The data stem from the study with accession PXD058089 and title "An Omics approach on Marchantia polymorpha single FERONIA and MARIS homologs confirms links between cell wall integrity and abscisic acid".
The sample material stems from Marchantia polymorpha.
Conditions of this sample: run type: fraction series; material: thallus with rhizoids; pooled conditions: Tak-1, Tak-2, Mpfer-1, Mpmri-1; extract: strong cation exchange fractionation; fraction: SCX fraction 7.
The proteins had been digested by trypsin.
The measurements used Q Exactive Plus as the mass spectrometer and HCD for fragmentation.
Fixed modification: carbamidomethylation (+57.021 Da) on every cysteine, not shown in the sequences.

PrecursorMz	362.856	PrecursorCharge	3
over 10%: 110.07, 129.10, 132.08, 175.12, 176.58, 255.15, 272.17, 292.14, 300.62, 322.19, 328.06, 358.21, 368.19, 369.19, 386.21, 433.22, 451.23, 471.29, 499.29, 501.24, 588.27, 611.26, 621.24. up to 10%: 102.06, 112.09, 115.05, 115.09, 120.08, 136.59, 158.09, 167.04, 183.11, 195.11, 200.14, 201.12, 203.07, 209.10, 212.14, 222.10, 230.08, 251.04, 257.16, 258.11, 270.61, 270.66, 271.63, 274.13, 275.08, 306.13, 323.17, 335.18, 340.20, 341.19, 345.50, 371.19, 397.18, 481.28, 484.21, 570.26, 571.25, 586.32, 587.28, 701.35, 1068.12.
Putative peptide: KAGELSDNPR, 0.99
Mods: none
Formula: C44H75N15O17
Monoisotopic mass: 1085.5465 Da
Share of listed intensity explained: 46%
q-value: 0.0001
Measured neutral mass: 1085.546 Da
Ion assignments: 272.17 -> y_2+, 501.24 -> y_4+, 175.12 -> y_1+, 588.27 -> y_5+, 499.29 -> b_5+, 255.15 -> y_2-NH3+, 369.19 -> y_3-NH3+, 471.29 -> a_5+, 368.19 -> b_4-H2O+, 136.59 -> y_2++, 203.07 -> int(SD), 120.08 -> b_3-H2O++, 701.35 -> b_7+, 481.28 -> b_5-H2O+, 484.21 -> y_4-NH3+, 258.11 -> int(AGE), 158.09 -> y_1-NH3+, 230.08 -> int(DN), 571.25 -> y_5-NH3+, 586.32 -> b_6+, 112.09 -> imm R-NH3, 570.26 -> y_5-H2O+, 102.06 -> imm E, 371.19 -> int(AGEL), 183.11 -> b_2-NH3+, 257.16 -> b_3+, 200.14 -> b_2+, 201.12 -> int(LS)